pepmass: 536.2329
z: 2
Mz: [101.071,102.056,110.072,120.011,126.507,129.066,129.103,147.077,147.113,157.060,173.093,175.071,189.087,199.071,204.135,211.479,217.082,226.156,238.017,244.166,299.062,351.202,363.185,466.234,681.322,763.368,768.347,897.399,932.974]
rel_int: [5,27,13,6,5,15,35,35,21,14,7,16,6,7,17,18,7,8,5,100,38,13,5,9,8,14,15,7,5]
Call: SSESSQDFGK
Match probability: 99%
Calculated mass: 1070.4516 Da | Error: -0.4 ppm | Cleavages seen: 7 of 9 | Observed mass: 1070.451 Da | Order taken from the database: S5-Q6
Fragment annotation: 147.113 y1, 204.135 y2, 351.202 y3, 466.234 y4, 681.322 y6, 768.347 y7, 897.399 y8, 175.071 b2, 129.103 y1-H2O, 157.060 b2-H2O, 147.077 a2, 101.071 Q immonium, 102.056 E immonium

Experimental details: The origin of the sample is Bacillus subtilis subsp. subtilis str. 168. Sample details: strain: 168. Digestion enzyme: trypsin. Mass spectrometer: Q Exactive.